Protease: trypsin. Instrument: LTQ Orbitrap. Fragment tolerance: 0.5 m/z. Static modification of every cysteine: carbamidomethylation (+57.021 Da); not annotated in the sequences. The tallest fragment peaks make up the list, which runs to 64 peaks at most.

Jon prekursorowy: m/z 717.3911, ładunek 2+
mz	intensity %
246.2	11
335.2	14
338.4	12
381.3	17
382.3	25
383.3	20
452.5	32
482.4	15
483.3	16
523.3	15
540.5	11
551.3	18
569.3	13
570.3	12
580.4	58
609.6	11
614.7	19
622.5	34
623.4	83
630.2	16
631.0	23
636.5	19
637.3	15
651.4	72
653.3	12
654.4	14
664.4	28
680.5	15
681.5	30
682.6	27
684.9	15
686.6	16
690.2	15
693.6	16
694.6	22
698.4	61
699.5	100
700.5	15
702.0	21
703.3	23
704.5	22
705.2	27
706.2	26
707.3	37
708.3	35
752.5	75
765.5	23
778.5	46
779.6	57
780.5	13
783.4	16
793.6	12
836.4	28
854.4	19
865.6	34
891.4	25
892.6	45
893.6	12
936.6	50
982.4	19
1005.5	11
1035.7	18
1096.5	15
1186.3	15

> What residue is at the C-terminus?
R, arginine.

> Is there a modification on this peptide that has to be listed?
The answer is no.

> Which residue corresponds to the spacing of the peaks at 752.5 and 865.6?
The gap comes to 113.1. The residue that fits is leucine or isoleucine (L/I), residue mass 113.1.

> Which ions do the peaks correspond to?
338.4 -> y2 | 452.5 -> y3 | 580.4 -> y4 | 651.4 -> y5 | 752.5 -> y6 | 865.6 -> y7 | 936.6 -> y8 | 1035.7 -> y9 | 623.4 -> y11(2+) | 569.3 -> b6 | 783.4 -> b8 | 381.3 -> b4-18 | 664.4 -> b7-18 | 765.5 -> b8-18

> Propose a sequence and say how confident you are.
TSPIVALTAQNYR - 99%

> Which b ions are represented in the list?
b6 and b8.